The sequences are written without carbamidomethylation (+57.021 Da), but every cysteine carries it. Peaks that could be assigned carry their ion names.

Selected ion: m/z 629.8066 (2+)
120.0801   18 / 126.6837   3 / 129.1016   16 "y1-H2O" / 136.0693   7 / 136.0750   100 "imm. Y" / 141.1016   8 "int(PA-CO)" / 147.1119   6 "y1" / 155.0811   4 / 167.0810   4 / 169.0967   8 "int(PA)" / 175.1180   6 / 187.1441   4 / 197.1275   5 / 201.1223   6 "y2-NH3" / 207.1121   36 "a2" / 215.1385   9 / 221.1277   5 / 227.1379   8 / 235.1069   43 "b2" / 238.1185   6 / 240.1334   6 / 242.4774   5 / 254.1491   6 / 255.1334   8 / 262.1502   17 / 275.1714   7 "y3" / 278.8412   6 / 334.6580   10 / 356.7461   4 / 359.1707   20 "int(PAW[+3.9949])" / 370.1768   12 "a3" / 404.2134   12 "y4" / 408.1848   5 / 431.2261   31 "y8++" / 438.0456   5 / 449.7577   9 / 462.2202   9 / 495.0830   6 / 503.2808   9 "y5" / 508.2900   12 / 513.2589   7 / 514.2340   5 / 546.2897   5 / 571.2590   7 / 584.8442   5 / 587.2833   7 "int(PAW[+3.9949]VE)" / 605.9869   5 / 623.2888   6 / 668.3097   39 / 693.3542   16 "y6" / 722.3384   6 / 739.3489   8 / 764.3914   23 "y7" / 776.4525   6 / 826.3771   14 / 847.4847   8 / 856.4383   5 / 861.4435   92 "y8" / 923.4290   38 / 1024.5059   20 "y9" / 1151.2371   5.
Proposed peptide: YAYPAW[+3.9949]VEGAK
Match confidence: very likely, 90%
Runners-up: none
PTMs: oxidation to kynurenine on W6
Formula: C60H83N13O17
Monoisotopic mass: 1257.6030 Da
Error: -3.4 ppm
Explained intensity: 57%
Bond coverage: 8 of 10
Source protein: Dipeptidyl-peptidase (Fjoh_0416, A5FMW8)
Organism: Flavobacterium johnsoniae
Neutral mass: 1257.599 Da

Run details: Sample source (organism): Flavobacterium johnsoniae UW101. Conditions of this sample: strain: UW101; extract: SDS-PAGE gel bands, trypsin digest. The digestion used trypsin. The peptides were measured on Orbitrap Fusion Lumos.